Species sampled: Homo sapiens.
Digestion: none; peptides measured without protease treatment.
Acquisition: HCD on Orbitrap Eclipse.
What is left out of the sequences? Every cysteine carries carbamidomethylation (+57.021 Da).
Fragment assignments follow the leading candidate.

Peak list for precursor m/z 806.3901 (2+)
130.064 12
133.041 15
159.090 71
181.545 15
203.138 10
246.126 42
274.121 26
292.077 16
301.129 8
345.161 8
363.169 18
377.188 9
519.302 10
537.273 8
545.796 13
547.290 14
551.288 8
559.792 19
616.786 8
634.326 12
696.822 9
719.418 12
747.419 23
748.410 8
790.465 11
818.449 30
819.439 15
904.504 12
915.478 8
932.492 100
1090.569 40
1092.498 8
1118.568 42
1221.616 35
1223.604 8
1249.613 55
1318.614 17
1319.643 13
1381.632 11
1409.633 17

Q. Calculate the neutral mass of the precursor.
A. (m/z − 1.00728) × 2 = 1610.766 Da.

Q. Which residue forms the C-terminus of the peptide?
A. It is alanine (A).

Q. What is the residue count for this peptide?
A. Length: 14 residues.

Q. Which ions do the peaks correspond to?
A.
mz,ion
133.04,imm. C(cam)
159.09,imm. W
203.14,y2
246.13,int CL-CO
274.12,int CL
292.08,int MC
301.13,int NW
345.16,y3-H2O
363.17,y3
377.19,b3
519.30,a5
547.29,b5
559.79,b10^2+
616.79,b11-NH3^2+
634.33,b6
696.82,b12-NH3^2+
719.42,a7
747.42,b7
818.45,b8
915.48,b9-NH3
932.49,b9
1090.57,a10
1118.57,b10
1221.62,a11
1249.61,b11
1409.63,b12

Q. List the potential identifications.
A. GYRGISLANWMCLA
ID confidence: very high, 99%
Not ruled out: none

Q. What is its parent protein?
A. Lysozyme C (LYZ, P61626), residues 37 to 50.

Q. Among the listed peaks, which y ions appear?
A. y2 and y3.

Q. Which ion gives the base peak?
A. That peak, m/z 932.492, is b9: the first 9 residues (GYRGISLAN), charge 1+.